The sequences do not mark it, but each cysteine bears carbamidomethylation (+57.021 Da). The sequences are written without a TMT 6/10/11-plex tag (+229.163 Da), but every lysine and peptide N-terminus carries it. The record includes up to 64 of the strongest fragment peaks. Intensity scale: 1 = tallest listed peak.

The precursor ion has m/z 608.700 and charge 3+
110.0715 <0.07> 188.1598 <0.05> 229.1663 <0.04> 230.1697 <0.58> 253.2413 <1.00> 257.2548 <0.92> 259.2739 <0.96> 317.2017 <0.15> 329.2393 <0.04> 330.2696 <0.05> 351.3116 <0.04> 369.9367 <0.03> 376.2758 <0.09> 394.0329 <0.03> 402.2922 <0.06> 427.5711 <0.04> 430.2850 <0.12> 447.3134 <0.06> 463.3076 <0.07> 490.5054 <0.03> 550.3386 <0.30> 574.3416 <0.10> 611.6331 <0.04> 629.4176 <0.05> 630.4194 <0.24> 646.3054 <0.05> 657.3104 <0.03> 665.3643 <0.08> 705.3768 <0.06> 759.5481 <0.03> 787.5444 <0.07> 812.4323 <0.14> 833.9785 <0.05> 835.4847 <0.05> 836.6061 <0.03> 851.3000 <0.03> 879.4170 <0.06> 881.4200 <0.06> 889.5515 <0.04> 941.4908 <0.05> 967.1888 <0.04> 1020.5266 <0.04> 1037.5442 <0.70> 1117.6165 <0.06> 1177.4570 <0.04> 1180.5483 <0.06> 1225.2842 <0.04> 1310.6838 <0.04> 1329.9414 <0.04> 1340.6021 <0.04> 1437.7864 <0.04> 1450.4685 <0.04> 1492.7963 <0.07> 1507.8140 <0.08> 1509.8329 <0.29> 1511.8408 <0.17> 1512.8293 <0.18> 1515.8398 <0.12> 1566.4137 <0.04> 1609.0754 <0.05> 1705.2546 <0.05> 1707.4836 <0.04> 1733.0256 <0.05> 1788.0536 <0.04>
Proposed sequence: SLKPQFDSSK 99%
Molecular formula: C74[13C]12H141N16[15N]3O23 | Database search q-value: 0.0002 | Protein match: Thioredoxin domain-containing protein 12 (MGAL_10B077121, A0A8B6BXD2) | Protein positions: 97-106 | Organism: Mytilus galloprovincialis | Neutral mass: 1823.078 Da
Peak labels:
  1037.5442 y7
  230.1697 tag ion
  550.3386 y3
  317.2017 b1
  812.4323 y5
  430.2850 b2
  376.2758 y1
  665.3643 y4
  463.3076 y2
  787.5444 b3
  402.2922 a2
  1020.5266 y7-NH3
  759.5481 a3

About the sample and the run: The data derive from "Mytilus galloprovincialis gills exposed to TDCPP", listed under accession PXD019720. This sample is of Mytilus galloprovincialis origin. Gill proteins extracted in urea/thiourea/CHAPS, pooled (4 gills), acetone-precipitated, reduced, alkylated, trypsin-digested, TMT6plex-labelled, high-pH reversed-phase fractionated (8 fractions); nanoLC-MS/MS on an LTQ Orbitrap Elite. Recorded for this sample: run type: fraction series; material: gills; mixed conditions: control, solvent control (acetone) and TDCPP 10 µg/L at 7 and 28 days; extract: high pH reversed-phase peptide fraction; fraction: fraction 7. The sample was digested using trypsin. Acquired on LTQ Orbitrap Elite.